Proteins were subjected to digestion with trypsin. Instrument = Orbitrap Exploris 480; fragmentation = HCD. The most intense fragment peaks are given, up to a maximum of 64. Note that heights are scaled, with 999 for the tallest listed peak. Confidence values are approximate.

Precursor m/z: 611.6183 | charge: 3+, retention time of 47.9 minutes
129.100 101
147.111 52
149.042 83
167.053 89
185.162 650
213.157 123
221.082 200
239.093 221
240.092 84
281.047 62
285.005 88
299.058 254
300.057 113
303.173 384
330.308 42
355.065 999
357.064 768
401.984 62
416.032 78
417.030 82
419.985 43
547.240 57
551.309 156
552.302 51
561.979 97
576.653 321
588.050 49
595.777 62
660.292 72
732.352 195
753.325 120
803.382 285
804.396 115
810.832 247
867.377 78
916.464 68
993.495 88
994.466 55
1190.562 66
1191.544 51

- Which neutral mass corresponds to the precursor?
  1831.833 Da, calculated as (m/z − 1.00728) × 3.

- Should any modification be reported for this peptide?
  Yes. The peptide carries the following: carbamidomethylation on C8.

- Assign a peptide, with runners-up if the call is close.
  VIDGEENC[Carbamidomethyl]IAGKEDQR (firm)

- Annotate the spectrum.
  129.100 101 ?
147.111 52 ?
149.042 83 ?
167.053 89 ?
185.162 650 a2
213.157 123 b2
221.082 200 ?
239.093 221 ?
240.092 84 ?
281.047 62 ?
285.005 88 ?
299.058 254 ?
300.057 113 ?
303.173 384 y2
330.308 42 ?
355.065 999 ?
357.064 768 ?
401.984 62 ?
416.032 78 ?
417.030 82 ?
419.985 43 ?
547.240 57 y4
551.309 156 ?
552.302 51 ?
561.979 97 ?
576.653 321 ?
588.050 49 ?
595.777 62 y10²⁺
660.292 72 y11²⁺
732.352 195 y6
753.325 120 y13²⁺
803.382 285 y7
804.396 115 ?
810.832 247 y14²⁺
867.377 78 y15²⁺
916.464 68 y8
993.495 88 ?
994.466 55 ?
1190.562 66 ?
1191.544 51 ?

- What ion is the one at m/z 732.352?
  The identity of the m/z 732.352 peak is y6: the last 6 residues (GKEDQR), charge 1+.

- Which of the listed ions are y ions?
  y2, y4, y6, y7, y8, y10, y11, y13, y14 and y15.